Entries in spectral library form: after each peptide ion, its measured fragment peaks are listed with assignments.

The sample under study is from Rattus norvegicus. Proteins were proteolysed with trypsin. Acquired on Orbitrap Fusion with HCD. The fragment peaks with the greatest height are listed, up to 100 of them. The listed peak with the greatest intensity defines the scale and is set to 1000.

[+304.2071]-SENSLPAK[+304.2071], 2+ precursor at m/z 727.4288
> 136.076 (int. 86)
> 158.092 (int. 13)
> 173.149 (int. 26)
> 173.499 (int. 134)
> 175.119 (int. 36)
> 179.170 (int. 26)
> 193.097 (int. 48)
> 221.092 (int. 17)
> 221.640 (int. 14)
> 230.170 (int. 222)
> 232.177 (int. 40)
> 233.180 (int. 101)
> 235.075 (int. 21)
> 239.102 (int. 25)
> 248.193 (int. 26)
> 257.177 (int. 17)
> 271.174 (int. 36)
> 305.214 (int. 176) <cleaved tag>
> 338.708 (int. 17)
> 348.256 (int. 25)
> 352.706 (int. 40)
> 362.236 (int. 29)
> 364.251 (int. 30) <a1>
> 368.127 (int. 15)
> 374.236 (int. 22)
> 381.217 (int. 103)
> 388.288 (int. 60)
> 390.247 (int. 23)
> 392.246 (int. 103) <b1>
> 405.278 (int. 18)
> 414.278 (int. 35)
> 419.257 (int. 17)
> 433.273 (int. 22)
> 442.273 (int. 174)
> 448.751 (int. 57)
> 451.320 (int. 315) <y1>
> 458.274 (int. 27)
> 459.274 (int. 36)
> 462.285 (int. 18)
> 462.749 (int. 14)
> 463.288 (int. 22)
> 464.292 (int. 29)
> 465.291 (int. 43)
> 475.320 (int. 31)
> 493.294 (int. 44) <a2>
> 497.259 (int. 68)
> 506.263 (int. 28)
> 513.345 (int. 20)
> 521.289 (int. 106) <b2>
> 522.357 (int. 70) <y2>
> 532.341 (int. 18)
> 534.358 (int. 18)
> 541.341 (int. 108)
> 548.373 (int. 27)
> 562.351 (int. 25)
> 601.399 (int. 21) <y3-H2O>
> 607.337 (int. 22) <a3>
> 608.321 (int. 42)
> 619.409 (int. 1000) <y3>
> 623.405 (int. 33)
> 635.332 (int. 138) <b3>
> 636.316 (int. 55)
> 663.399 (int. 251)
> 694.369 (int. 98) <a4>
> 704.353 (int. 76) <b4-H2O>
> 704.405 (int. 34)
> 709.387 (int. 16)
> 718.423 (int. 25) <p-H2O^2>
> 718.916 (int. 52) <p-NH3^2>
> 722.364 (int. 390) <b4>
> 732.493 (int. 84) <y4>
> 761.426 (int. 36)
> 789.442 (int. 42)
> 801.515 (int. 24) <y5-H2O>
> 805.436 (int. 15)
> 807.453 (int. 200) <a5>
> 817.437 (int. 94) <b5-H2O>
> 819.525 (int. 85) <y5>
> 832.437 (int. 18)
> 835.448 (int. 410) <b5>
> 847.519 (int. 33)
> 896.495 (int. 30)
> 924.490 (int. 18)
> 932.500 (int. 14) <b6>
> 933.568 (int. 27) <y6>
> 993.512 (int. 21)
> 1003.537 (int. 48) <b7>
> 1044.601 (int. 15) <y7-H2O>
> 1062.614 (int. 16) <y7>
> 1149.643 (int. 26)
> 1224.687 (int. 23)
> 1276.690 (int. 25)
> 1278.708 (int. 18)
> 1280.712 (int. 21)
> 1281.709 (int. 34)
> 1292.715 (int. 72)
> 1293.712 (int. 137)
> 1296.722 (int. 85)
> 1297.726 (int. 102)
> 1298.729 (int. 143)
Confidence: almost certain, 99%

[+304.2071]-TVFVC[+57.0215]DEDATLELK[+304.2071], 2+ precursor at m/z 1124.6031
> 136.076 (int. 42)
> 138.055 (int. 59)
> 156.077 (int. 30)
> 173.150 (int. 72)
> 173.500 (int. 472)
> 175.119 (int. 36)
> 176.160 (int. 29)
> 179.170 (int. 46)
> 204.086 (int. 42)
> 226.119 (int. 27)
> 230.170 (int. 494)
> 232.177 (int. 81)
> 233.180 (int. 178)
> 235.119 (int. 62)
> 243.134 (int. 32) <internal LE>
> 248.194 (int. 45)
> 253.130 (int. 43)
> 270.109 (int. 36)
> 276.065 (int. 30) <internal C[+57.0215]D>
> 285.081 (int. 28)
> 305.214 (int. 488) <cleaved tag>
> 344.756 (int. 28)
> 360.103 (int. 34) <internal DED>
> 362.236 (int. 173)
> 362.272 (int. 46)
> 375.135 (int. 27) <internal VC[+57.0215]D>
> 376.238 (int. 32)
> 376.251 (int. 37)
> 378.267 (int. 132) <a1>
> 388.252 (int. 57)
> 388.288 (int. 103)
> 390.304 (int. 56)
> 404.283 (int. 34)
> 405.108 (int. 79) <internal C[+57.0215]DE>
> 405.259 (int. 34)
> 406.262 (int. 877) <b1>
> 418.299 (int. 105)
> 428.261 (int. 40)
> 451.320 (int. 1000) <y1>
> 461.304 (int. 56)
> 477.335 (int. 174) <a2>
> 487.320 (int. 146) <b2-H2O>
> 502.124 (int. 32)
> 504.327 (int. 33)
> 505.331 (int. 811) <b2>
> 520.134 (int. 95) <internal C[+57.0215]DED>
> 548.372 (int. 83)
> 551.017 (int. 29)
> 558.294 (int. 27)
> 563.402 (int. 37)
> 564.404 (int. 610) <y2>
> 581.361 (int. 36)
> 624.404 (int. 221) <a3>
> 637.318 (int. 30)
> 652.399 (int. 875) <b3>
> 674.210 (int. 57)
> 675.437 (int. 51) <y3-H2O>
> 692.222 (int. 27)
> 693.446 (int. 406) <y3>
> 705.448 (int. 30)
> 723.472 (int. 132) <a4>
> 750.463 (int. 36)
> 751.467 (int. 647) <b4>
> 766.272 (int. 30)
> 768.493 (int. 34)
> 773.276 (int. 28)
> 806.530 (int. 280) <y4>
> 883.502 (int. 47) <a5>
> 907.577 (int. 194) <y5>
> 911.497 (int. 180) <b5>
> 950.941 (int. 29)
> 978.615 (int. 303) <y6>
> 1011.594 (int. 141)
> 1025.512 (int. 97)
> 1026.524 (int. 281) <b6>
> 1068.086 (int. 437)
> 1093.642 (int. 95) <y7>
> 1109.098 (int. 28)
> 1110.661 (int. 38)
> 1115.598 (int. 111) <p-H2O^2>
> 1155.566 (int. 86) <b7>
> 1204.675 (int. 34) <y8-H2O>
> 1222.684 (int. 125) <y8>
> 1250.002 (int. 27)
> 1270.593 (int. 274) <b8>
> 1337.713 (int. 48) <y9>
> 1341.630 (int. 125) <b9>
> 1398.661 (int. 29)
> 1424.669 (int. 99) <b10-H2O>
> 1442.678 (int. 76) <b10>
> 1497.737 (int. 112) <y10>
> 1554.809 (int. 58)
> 1555.762 (int. 35) <b11>
> 1684.806 (int. 75) <b12>
> 1717.876 (int. 36)
> 1744.888 (int. 36)
> 1797.889 (int. 35) <b13>
> 1867.222 (int. 34)
> 1975.018 (int. 29)
> 1980.057 (int. 39)
Confidence: almost certain, 99%

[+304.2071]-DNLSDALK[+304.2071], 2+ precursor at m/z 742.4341
> 158.092 (int. 41)
> 169.134 (int. 59)
> 173.150 (int. 84)
> 173.499 (int. 295)
> 173.503 (int. 72)
> 175.119 (int. 191)
> 179.170 (int. 84)
> 230.170 (int. 727)
> 232.177 (int. 170)
> 233.180 (int. 304)
> 248.194 (int. 45)
> 272.171 (int. 47)
> 290.184 (int. 43)
> 305.214 (int. 621) <cleaved tag>
> 322.241 (int. 70)
> 323.225 (int. 78)
> 348.256 (int. 90)
> 354.213 (int. 154)
> 371.240 (int. 111)
> 376.251 (int. 95)
> 376.287 (int. 63)
> 388.288 (int. 235)
> 390.303 (int. 100)
> 392.247 (int. 86) <a1>
> 404.283 (int. 70)
> 406.262 (int. 58)
> 418.298 (int. 226)
> 420.241 (int. 428) <b1>
> 434.256 (int. 69)
> 451.320 (int. 1000) <y1>
> 479.279 (int. 70)
> 489.336 (int. 54)
> 506.288 (int. 54) <a2>
> 508.342 (int. 58)
> 521.305 (int. 54)
> 523.320 (int. 57)
> 527.330 (int. 152)
> 534.284 (int. 317) <b2>
> 541.875 (int. 48)
> 550.388 (int. 63)
> 564.403 (int. 243) <y2>
> 592.362 (int. 135)
> 603.378 (int. 47)
> 604.361 (int. 41)
> 609.873 (int. 48)
> 619.372 (int. 136) <a3>
> 624.875 (int. 46)
> 625.377 (int. 51)
> 632.393 (int. 56)
> 635.441 (int. 392) <y3>
> 646.410 (int. 42)
> 647.368 (int. 129) <b3>
> 648.371 (int. 160)
> 651.399 (int. 48)
> 664.380 (int. 46)
> 695.413 (int. 90)
> 705.445 (int. 65)
> 707.370 (int. 69)
> 733.931 (int. 102)
> 734.398 (int. 86) <b4>
> 735.403 (int. 96)
> 750.467 (int. 86) <y4>
> 759.467 (int. 40)
> 780.440 (int. 79)
> 798.447 (int. 47)
> 834.487 (int. 58)
> 836.411 (int. 53)
> 837.499 (int. 209) <y5>
> 849.426 (int. 410) <b5>
> 850.430 (int. 484)
> 868.456 (int. 130)
> 893.523 (int. 68)
> 910.504 (int. 41)
> 920.463 (int. 213) <b6>
> 921.468 (int. 278)
> 935.485 (int. 49)
> 951.584 (int. 45)
> 959.549 (int. 52)
> 963.534 (int. 47)
> 997.543 (int. 51)
> 1006.556 (int. 58)
> 1016.567 (int. 51)
> 1033.547 (int. 140) <b7>
> 1034.553 (int. 274)
> 1052.560 (int. 57)
> 1065.629 (int. 166)
> 1068.579 (int. 131)
> 1175.710 (int. 49)
> 1180.656 (int. 130)
> 1234.705 (int. 44)
> 1254.707 (int. 45)
> 1255.703 (int. 115)
> 1306.718 (int. 77)
> 1307.707 (int. 118)
> 1310.718 (int. 117)
> 1323.729 (int. 362)
> 1324.731 (int. 589)
> 1327.740 (int. 397)
> 1328.743 (int. 543)
> 1329.746 (int. 710)
Confidence: almost certain, 99%